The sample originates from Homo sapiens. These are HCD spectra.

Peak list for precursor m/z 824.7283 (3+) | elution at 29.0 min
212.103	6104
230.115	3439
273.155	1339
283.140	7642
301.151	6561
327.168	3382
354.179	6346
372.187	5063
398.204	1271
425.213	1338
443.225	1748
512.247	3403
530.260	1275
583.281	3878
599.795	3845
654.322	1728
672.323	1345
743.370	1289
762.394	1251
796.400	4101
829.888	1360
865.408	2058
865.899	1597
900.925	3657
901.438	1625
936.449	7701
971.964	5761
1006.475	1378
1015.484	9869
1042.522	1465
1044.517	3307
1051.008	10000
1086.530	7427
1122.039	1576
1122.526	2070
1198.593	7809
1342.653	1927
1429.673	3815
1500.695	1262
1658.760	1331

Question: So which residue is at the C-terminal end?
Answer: That is arginine (R).

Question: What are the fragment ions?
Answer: 1044.517: y11; 1198.593: y13 +PG; 599.795: y13++; 1342.653: y15 +GS; 1429.673: y16 +S; 1500.695: y17 +A; 1658.760: y19 +SA; 829.888: y19++; 865.408: y20++ +A; 900.925: y21++ +A; 936.449: y22++ +A; 971.964: y23++ +A; 1015.484: y24++ +S; 1051.008: y25++ +A; 1086.530: y26++ +A; 1122.039: y27++ +A; 230.115: b3 +ASA; 301.151: b4 +A; 372.187: b5 +A; 443.225: b6 +A; 530.260: b7 +S; 672.323: b9 +AA; 743.370: b10 +A; 901.438: b12 +AS; 1006.475: y24-H2O++; 212.103: b3-H2O; 283.140: b4-H2O; 354.179: b5-H2O; 425.213: b6-H2O; 512.247: b7-H2O; 583.281: b8-H2O; 654.322: b9-H2O; 796.400: b11-H2O; 273.155: a4

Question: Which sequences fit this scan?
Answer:
- ASAAAASAAAASAASGSPGPGEGSAGGEKR, probability 99%